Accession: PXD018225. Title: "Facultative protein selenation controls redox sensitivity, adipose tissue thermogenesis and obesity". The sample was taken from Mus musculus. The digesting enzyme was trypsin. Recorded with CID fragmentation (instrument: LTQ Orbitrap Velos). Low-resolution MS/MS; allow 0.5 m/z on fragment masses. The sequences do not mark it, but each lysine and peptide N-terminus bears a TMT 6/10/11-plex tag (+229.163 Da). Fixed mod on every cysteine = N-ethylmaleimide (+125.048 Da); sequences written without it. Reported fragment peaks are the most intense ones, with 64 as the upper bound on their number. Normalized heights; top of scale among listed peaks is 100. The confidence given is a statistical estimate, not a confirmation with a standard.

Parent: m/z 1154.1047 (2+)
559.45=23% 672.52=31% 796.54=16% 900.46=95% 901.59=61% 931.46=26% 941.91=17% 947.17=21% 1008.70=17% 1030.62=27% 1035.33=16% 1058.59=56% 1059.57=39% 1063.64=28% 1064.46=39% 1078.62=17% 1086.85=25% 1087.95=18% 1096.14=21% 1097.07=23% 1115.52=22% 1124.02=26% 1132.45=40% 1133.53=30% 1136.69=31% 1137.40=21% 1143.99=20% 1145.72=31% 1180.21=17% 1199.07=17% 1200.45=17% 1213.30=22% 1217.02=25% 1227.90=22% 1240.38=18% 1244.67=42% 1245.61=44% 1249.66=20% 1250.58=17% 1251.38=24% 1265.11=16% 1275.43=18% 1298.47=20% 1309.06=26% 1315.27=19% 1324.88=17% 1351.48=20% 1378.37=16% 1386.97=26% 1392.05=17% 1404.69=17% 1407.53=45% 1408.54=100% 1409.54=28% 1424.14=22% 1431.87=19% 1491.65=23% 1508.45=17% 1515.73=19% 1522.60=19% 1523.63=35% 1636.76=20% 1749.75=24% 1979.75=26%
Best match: VTEILDYWGANSGPLTWR
Chance of being right: 0.90
PTMs: only the fixed ones
Theoretical neutral mass: 2306.1898 Da
Mass error: +2.2 ppm
Matched intensity: 29%
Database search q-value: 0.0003
Organism: Mus musculus
Measured neutral mass: 2306.195 Da
Annotated peaks:
559.45=23%(b3) 672.52=31%(y5 or b4) 796.54=16%(n/a) 900.46=95%(b6) 901.59=61%(b6 M+1) 931.46=26%(n/a) 941.91=17%(n/a) 947.17=21%(n/a) 1008.70=17%(n/a) 1030.62=27%(n/a) 1035.33=16%(n/a) 1058.59=56%(y10) 1059.57=39%(y10 M+1) 1063.64=28%(b7) 1064.46=39%(n/a) 1078.62=17%(n/a) 1086.85=25%(n/a) 1087.95=18%(n/a) 1096.14=21%(n/a) 1097.07=23%(n/a) 1115.52=22%(n/a) 1124.02=26%(n/a) 1132.45=40%(n/a) 1133.53=30%(n/a) 1136.69=31%(n/a) 1137.40=21%(n/a) 1143.99=20%(n/a) 1145.72=31%(n/a) 1180.21=17%(n/a) 1199.07=17%(n/a) 1200.45=17%(n/a) 1213.30=22%(n/a) 1217.02=25%(n/a) 1227.90=22%(n/a) 1240.38=18%(n/a) 1244.67=42%(y11) 1245.61=44%(n/a) 1249.66=20%(b8) 1250.58=17%(b8 M+1) 1251.38=24%(n/a) 1265.11=16%(n/a) 1275.43=18%(n/a) 1298.47=20%(n/a) 1309.06=26%(n/a) 1315.27=19%(n/a) 1324.88=17%(n/a) 1351.48=20%(n/a) 1378.37=16%(n/a) 1386.97=26%(n/a) 1392.05=17%(n/a) 1404.69=17%(n/a) 1407.53=45%(y12) 1408.54=100%(n/a) 1409.54=28%(n/a) 1424.14=22%(n/a) 1431.87=19%(n/a) 1491.65=23%(b11) 1508.45=17%(n/a) 1515.73=19%(n/a) 1522.60=19%(y13) 1523.63=35%(n/a) 1636.76=20%(n/a) 1749.75=24%(n/a) 1979.75=26%(n/a)